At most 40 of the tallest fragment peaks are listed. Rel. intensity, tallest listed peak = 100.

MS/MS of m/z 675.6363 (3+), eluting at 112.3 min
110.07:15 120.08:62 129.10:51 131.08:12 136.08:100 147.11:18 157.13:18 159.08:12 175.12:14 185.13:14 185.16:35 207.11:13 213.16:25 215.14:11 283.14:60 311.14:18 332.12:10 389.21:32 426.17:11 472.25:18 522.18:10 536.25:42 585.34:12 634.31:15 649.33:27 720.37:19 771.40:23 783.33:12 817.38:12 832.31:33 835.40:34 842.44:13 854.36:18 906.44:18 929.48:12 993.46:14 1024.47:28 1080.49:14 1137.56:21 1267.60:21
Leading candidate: YFDSFGDLSSAS(+27.99)AIM(+15.99)GNAK
Est. probability: 0.90
Chemical formula: C88H129N21O32S
Monoisotopic mass: 2023.8833 Da
Matched intensity: 73%
Cleavages seen: 12 of 18
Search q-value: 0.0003
Neutral mass: 2023.887 Da
Order not fixed by the main ion series: Y1-F2, S4-D7, G16-A18
Peak annotations: 147.11 y1, 389.21 y4, 536.25 y5, 649.33 y6, 720.37 y7, 835.40 y8, 906.44 y9, 993.46 y10, 1080.49 y11, 311.14 b2, 426.17 b3, 832.31 b7, 129.10 y1-H2O, 472.25 y5-CH4SO, 585.34 y6-CH4SO, 771.40 y8-CH4SO, 817.38 y8-H2O, 842.44 y9-CH4SO, 283.14 a2, 131.08 int. SA-CO, 157.13 int. AI-CO, 159.08 int. SA, 185.13 int. AI, 120.08 imm F, 136.08 imm Y

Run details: The sample under study is from Mus musculus. Membrane preparations extracted with 100 mM Na2CO3 pH 11, pellets solubilized in ComplexioLyte91, short SDS-PAGE, in-gel tryptic digestion; nanoLC C18 reversed-phase, LTQ Orbitrap XL (also Q Exactive HF-X), label-free quantification. The sample: genotype: wild type; material: heart; extract: integral membrane fraction (carbonate-extracted); time: adult. Digest: trypsin.